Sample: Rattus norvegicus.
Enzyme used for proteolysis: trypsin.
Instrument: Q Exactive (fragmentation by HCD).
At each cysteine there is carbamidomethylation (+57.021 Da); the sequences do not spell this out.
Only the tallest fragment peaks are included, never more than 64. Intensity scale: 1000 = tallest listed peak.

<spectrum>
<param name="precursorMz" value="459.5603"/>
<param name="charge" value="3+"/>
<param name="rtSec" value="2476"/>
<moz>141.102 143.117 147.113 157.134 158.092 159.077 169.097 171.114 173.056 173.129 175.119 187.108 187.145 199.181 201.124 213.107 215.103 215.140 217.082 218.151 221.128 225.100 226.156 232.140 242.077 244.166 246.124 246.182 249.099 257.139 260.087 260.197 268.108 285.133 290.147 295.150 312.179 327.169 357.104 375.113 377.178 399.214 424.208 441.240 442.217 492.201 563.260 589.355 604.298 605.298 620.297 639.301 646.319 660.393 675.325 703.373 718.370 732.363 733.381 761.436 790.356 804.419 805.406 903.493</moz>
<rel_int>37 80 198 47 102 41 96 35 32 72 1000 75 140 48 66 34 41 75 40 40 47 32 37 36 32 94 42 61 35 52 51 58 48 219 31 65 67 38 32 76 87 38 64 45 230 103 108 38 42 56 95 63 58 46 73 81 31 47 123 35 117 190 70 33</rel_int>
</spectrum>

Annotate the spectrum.
158.092: y1-NH3; 175.119: y1; 187.108: a2; 215.103: b2; 242.077: internal DGS-H2O; 260.087: internal DGS; 290.147: y2; 375.113: internal DGSD; 377.178: y3; 492.201: y4; 620.297: y5; 639.301: y12++; 733.381: y6; 804.419: y7; 903.493: y8

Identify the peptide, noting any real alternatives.
VDGSDVALKDSDR - 99%

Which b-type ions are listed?
b2.

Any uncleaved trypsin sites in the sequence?
1 altogether: after K9.

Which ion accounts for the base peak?
The peak at m/z 175.119 is y1: the last residue (R), charge 1+.